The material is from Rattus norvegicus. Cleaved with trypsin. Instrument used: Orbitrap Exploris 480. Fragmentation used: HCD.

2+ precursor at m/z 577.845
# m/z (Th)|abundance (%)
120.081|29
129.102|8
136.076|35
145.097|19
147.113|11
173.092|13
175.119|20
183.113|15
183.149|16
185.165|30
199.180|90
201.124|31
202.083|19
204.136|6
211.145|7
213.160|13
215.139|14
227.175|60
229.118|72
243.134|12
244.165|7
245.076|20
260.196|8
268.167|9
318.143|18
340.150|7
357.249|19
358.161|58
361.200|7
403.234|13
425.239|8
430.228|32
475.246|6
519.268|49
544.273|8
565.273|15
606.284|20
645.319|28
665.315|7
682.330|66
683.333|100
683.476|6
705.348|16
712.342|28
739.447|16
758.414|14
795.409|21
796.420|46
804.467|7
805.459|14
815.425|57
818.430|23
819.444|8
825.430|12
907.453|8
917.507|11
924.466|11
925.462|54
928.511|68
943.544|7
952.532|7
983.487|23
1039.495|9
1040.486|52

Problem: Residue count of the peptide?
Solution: 11 residues.

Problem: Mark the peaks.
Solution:
y1-H2O: 129.102
y1: 147.113
a2: 199.180
y2: 204.136
b2: 227.175
y4: 430.228
y5: 544.273
y6: 645.319
y8: 815.425
y9: 928.511

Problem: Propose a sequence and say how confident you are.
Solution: LILGITNPEGK
Confidence in the match: confident, 99%

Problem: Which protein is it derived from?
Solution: Phosphoenolpyruvate carboxykinase, cytosolic [GTP] (Pck1, P07379), residues 266 to 276.

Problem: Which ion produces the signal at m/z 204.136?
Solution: The ion at m/z 204.136 is y2, corresponding to the last 2 residues (GK), charge 1+.